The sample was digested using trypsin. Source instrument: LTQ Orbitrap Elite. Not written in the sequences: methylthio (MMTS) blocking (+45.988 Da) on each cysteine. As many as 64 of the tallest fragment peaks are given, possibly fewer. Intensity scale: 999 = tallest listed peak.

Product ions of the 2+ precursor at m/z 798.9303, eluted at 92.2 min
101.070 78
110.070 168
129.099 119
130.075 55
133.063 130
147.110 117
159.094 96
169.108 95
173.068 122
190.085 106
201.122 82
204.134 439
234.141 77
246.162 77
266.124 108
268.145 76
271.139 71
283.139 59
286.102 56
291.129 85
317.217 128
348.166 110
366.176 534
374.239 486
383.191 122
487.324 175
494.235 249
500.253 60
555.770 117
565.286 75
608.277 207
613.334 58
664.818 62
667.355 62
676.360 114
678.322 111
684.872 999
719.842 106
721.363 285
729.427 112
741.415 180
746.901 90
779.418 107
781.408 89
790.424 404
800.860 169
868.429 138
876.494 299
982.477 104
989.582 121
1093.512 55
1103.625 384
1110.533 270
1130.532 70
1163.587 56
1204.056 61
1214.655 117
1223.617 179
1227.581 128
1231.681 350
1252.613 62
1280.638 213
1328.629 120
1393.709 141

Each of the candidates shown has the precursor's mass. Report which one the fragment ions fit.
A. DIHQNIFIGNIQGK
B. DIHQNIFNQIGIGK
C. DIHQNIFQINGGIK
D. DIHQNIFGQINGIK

Choice B, DIHQNIFNQIGIGK.

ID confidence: near certain, 99%
Interpreted peaks: y12(2+) = 684.872 | b3 = 366.176 | y4 = 374.239 | y2 = 204.134 | precursor-NH3(2+) = 790.424 | y10 = 1103.625 | y11 = 1231.681 | y8 = 876.494 | b6 = 721.363 | b9 = 1110.533 | b4 = 494.235 | b11 = 1280.638 | b5 = 608.277 | y13(2+) = 741.415 | b10 = 1223.617 | y5 = 487.324 | imm(H) = 110.070 | b12 = 1393.709 | b7 = 868.429 | y3 = 317.217 | y9 = 989.582 | y11-NH3 = 1214.655 | y1 = 147.110 | b9(2+) = 555.770 | y12-NH3(2+) = 676.360 | y7 = 729.427 | b3-H2O = 348.166 | internal HQ = 266.124 | b8 = 982.477 | a2 = 201.122 | imm(Q) = 101.070 | b9-NH3 = 1093.512